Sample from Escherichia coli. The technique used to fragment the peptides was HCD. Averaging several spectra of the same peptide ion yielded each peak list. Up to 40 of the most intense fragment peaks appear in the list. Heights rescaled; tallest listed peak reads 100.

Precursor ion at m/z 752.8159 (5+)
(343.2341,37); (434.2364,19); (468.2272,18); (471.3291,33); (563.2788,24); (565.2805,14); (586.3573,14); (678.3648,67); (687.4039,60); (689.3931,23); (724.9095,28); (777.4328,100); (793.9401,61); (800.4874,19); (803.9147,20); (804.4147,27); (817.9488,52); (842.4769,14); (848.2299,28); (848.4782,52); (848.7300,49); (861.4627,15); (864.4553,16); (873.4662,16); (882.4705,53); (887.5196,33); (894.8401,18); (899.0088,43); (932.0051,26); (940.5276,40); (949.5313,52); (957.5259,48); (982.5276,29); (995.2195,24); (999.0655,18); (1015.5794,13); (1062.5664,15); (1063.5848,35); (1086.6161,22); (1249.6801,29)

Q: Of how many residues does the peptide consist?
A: It has 34 residues.

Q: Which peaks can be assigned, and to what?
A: 777.4328: b7, 678.3648: b6, 793.9401: b15++, 687.4039: y6, 882.4705: y15++, 949.5313: b18++, 817.9488: y14++, 957.5259: y26+++, 899.0088: b17++, 940.5276: b18-H2O++, 343.2341: y3, 1063.5848: b20++, 471.3291: y4, 887.5196: y8, 1249.6801: y11, 982.5276: y17++, 724.9095: y13++, 932.0051: y16++, 995.2195: y27+++, 689.3931: y12++, 1086.6161: y10, 800.4874: y7, 434.2364: int. AKYA, 468.2272: b4, 999.0655: b19++, 1062.5664: b10, 586.3573: y5, 565.2805: b5, 1015.5794: y9

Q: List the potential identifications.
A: C(pyrocam)VKPPIVIGDISRPAPITVEWAKYAQSLTDKPVK
Chance of being right: 99%

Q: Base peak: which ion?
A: m/z 777.4328 is identified as b7, representing the first 7 residues (CVKPPIV), charge 1+.

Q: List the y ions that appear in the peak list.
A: y3, y4, y5, y6, y7, y8, y9, y10, y11, y12, y13, y14, y15, y16, y17, y26 and y27.

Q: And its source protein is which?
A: 5-methyltetrahydropteroyltriglutamate--homocysteine methyltransferase (metE, P25665), residues 516 to 549.

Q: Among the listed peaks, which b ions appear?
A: b4, b5, b6, b7, b10, b15, b17, b18, b19 and b20.